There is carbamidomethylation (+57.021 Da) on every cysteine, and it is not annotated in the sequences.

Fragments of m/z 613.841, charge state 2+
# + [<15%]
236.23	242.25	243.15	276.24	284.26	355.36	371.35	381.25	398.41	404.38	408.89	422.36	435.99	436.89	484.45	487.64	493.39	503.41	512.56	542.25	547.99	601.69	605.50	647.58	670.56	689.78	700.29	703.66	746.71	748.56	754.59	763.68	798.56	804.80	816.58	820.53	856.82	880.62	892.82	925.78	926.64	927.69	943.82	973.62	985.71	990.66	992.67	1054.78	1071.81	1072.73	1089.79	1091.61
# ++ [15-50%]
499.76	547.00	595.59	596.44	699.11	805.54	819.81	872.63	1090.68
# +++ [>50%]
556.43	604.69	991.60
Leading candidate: K(+8)VWGTYLSEK(+8)
Estimated confidence: 99%
Mods: a heavy SILAC label on K1 and a heavy SILAC label on K10
Monoisotopic mass: 1225.6678 Da
Cleavages seen: 9 of 9
Order taken from the database: none
Annotated peaks: y2 +EK(+8) 284.26 | y3 +S 371.35 | y4 +L 484.45 | y5 +Y 647.58 | y6 +T 748.56 | y7 +G 805.54 | y8 +W 991.60 | y9 +V 1090.68 | b2 +K(+8)V 236.23 | b3 +W 422.36 | b9 1072.73 | y8-18 973.62 | b3-18 404.38 | b8-17 926.64 | prec-18(2+) 604.69 | b8-17+i 927.69 | y8+i 992.67 | y9+i 1091.61

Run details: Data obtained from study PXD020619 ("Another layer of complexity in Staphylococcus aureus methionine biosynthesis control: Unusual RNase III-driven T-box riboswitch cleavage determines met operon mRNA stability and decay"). Sample organism: Staphylococcus aureus subsp. aureus str. Newman. Conditions of this sample: strain: Newman; material: cells; medium: chemically defined medium without methionine; treatment: methionine addition after methionine deprivation; dose: 10 mM methionine. Protein digestion was performed with trypsin. Fragment m/z values are accurate only to about 0.5.